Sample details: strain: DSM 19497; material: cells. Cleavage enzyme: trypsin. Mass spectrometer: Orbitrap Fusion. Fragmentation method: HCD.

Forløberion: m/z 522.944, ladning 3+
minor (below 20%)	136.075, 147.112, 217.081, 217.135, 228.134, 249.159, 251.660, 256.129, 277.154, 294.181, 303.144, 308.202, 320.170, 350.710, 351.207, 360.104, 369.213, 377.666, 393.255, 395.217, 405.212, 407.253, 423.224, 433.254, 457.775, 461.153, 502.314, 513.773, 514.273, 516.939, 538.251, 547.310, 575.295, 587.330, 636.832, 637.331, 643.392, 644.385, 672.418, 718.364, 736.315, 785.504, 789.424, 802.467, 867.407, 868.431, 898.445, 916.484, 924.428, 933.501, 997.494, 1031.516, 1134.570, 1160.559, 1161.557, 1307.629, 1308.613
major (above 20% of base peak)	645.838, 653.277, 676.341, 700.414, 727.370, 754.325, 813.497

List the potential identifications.
IYRPLGLTDDEFK
Conf.: firm

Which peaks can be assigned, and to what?
136.075 is imm(Y) | 147.112 is y1 | 217.081 is int. TD | 249.159 is a2 | 277.154 is b2 | 294.181 is y2 | 320.170 is int. YR | 350.710 is b6++ | 360.104 is int. DDE | 377.666 is y6++ | 405.212 is y3-H2O | 407.253 is b7++ | 423.224 is y3 | 433.254 is b3 | 457.775 is b8++ | 461.153 is int. TDDE | 516.939 is prec-H2O+++ | 538.251 is y4 | 636.832 is y11-H2O++ | 637.331 is b11++ | 643.392 is b5 | 645.838 is y11++ | 653.277 is y5 | 672.418 is a6 | 700.414 is b6 | 718.364 is y12-H2O++ | 727.370 is y12++ | 736.315 is y6-H2O | 754.325 is y6 | 785.504 is a7 | 813.497 is b7 | 867.407 is y7 | 924.428 is y8 | 1134.570 is y10

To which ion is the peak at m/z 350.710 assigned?
The identity of the m/z 350.710 peak is b6++: the first 6 residues (IYRPLG), charge 2+.

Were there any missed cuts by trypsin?
None were missed.